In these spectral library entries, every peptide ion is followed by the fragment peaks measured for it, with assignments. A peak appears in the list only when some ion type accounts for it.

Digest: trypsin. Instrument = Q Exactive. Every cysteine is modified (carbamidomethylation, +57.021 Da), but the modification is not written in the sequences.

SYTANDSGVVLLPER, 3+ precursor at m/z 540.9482
102.056; 70 E immonium
112.087; 35 R-17 immonium
136.076; 475 Y immonium
145.098; 86 internal TA-28
173.093; 69 internal TA
175.120; 582 y1
185.166; 110 internal VL-28
199.108; 83 internal PE-28
213.160; 102 internal VL
223.108; 702 a2
226.119; 42 internal SGV-18
227.103; 130 internal PE
230.078; 63 internal ND
237.123; 39 internal YT-28
244.130; 95 internal SGV
251.103; 99 b2
256.167; 53 internal GVV
265.118; 47 internal YT
287.136; 64 y2-17
301.115; 35 internal AND
304.162; 50 y2
334.141; 83 b3-18
352.149; 44 b3
369.249; 86 internal GVVL
383.204; 37 y3-18
384.189; 400 y3-17
401.215; 999 y3
402.163; 56 internal TAND
405.179; 39 b4-18
497.274; 60 y4-17
514.301; 556 y4
627.384; 759 y5
726.452; 511 y6
778.302; 46 b8-18
882.540; 77 y8
969.572; 48 y9
Conf.: confident, 99%

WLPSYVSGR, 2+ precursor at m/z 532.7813
136.076; 231 Y immonium
158.093; 49 y1-17
159.092; 242 W immonium
175.120; 131 y1
185.093; 95 internal PS
223.108; 29 internal SY-28
232.140; 28 y2
251.103; 28 internal SY
272.177; 387 a2
302.147; 58 y3-17
319.174; 68 y3
330.145; 87 internal PSY-18
348.157; 113 internal PSY
401.214; 35 y4-17
418.243; 82 y4
447.222; 34 internal PSYV
581.305; 192 y5
668.338; 412 y6
747.375; 31 y7-18
748.370; 65 y7-17
765.388; 999 y7
Conf.: confident, 99%

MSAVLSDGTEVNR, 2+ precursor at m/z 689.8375
102.055; 41 E immonium
104.054; 234 M immonium
112.088; 25 R-17 immonium
143.118; 141 internal AV-28
158.092; 29 y1-17
159.077; 87 internal SA
171.113; 59 internal AV
175.119; 237 y1
185.165; 51 internal VL-28
191.085; 86 a2
201.070; 363 b2-18
201.123; 23 internal LS
213.160; 27 internal VL
219.080; 143 b2
240.135; 28 internal SAV-18
258.145; 168 internal SAV
272.108; 884 b3-18
272.135; 96 y2-17
274.103; 105 internal DGT
288.121; 40 internal GTE
289.164; 59 y2
290.117; 507 b3
361.191; 170 a4
388.231; 83 y3
389.186; 83 b4
517.274; 30 y4
618.323; 30 y5
658.318; 32 y6-17
675.344; 953 y6
772.356; 26 y7-18
790.368; 277 y7
859.392; 30 y8-18
877.403; 981 y8
990.488; 999 y9
1160.583; 76 y11
Conf.: confident, 99%